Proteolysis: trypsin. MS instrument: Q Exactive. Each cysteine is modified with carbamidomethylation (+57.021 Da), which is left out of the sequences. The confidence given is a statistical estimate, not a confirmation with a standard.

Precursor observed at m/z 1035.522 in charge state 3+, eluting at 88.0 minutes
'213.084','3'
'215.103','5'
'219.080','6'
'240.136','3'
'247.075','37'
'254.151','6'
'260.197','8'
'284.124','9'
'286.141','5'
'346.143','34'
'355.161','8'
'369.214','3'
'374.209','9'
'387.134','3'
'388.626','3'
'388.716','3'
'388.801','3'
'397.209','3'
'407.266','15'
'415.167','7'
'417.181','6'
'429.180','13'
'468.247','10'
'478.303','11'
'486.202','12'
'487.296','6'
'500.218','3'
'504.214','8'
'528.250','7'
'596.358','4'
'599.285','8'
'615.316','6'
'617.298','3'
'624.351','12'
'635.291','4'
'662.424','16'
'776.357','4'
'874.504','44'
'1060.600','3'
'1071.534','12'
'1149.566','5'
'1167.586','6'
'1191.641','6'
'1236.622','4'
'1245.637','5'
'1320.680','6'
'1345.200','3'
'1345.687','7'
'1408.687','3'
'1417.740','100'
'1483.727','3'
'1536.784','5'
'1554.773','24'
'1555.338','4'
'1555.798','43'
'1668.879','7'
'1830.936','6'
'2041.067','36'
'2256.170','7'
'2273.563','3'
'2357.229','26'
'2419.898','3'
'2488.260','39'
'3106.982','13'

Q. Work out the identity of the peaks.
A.
- y2+ +LK, 260.197
- y3+ +F, 407.266
- y4+ +A, 478.303
- y6+ +AL, 662.424
- y8+ +PD, 874.504
- y9++ +V, 487.296
- y10+ +S, 1060.600
- y11+ +M, 1191.641
- y12+ +E, 1320.680
- y13+ +P, 1417.740
- y16+ +YIH, 1830.936
- y18+ +PL, 2041.067
- y20+ +NT, 2256.170
- y21+ +T, 2357.229
- y22+ +M, 2488.260
- b2+ +MD, 247.075
- b3+ +V, 346.143
- b4+ +A, 417.181
- b5+ +S, 504.214
- b6+ +I, 617.298
- y14-H2O+, 1536.784
- b5-H2O+, 486.202
- b6-H2O+, 599.285
- a2+, 219.080
- internal DV, 215.103
- internal PDA, 284.124
- internal DVA, 286.141
- internal PLY, 374.209
- internal PDAL, 397.209
- internal PDALA, 468.247
- internal PDALAF, 615.316
- internal PLYIH, 624.351

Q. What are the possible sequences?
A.
1) MDVASIMTNTPLYIHPEMSVPDALAFLK, 0.99

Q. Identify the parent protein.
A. CBS domain protein (FUT82_10770, A0A0B7H1T4, Treponema phagedenis), residues 1 to 28.

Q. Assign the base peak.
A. m/z 1417.740 is assigned as y13+, that is, the last 13 residues (PEMSVPDALAFLK), charge 1+.

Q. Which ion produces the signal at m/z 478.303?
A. You are looking at y4+ at m/z 478.303, which corresponds to the last 4 residues (AFLK), charge 1+.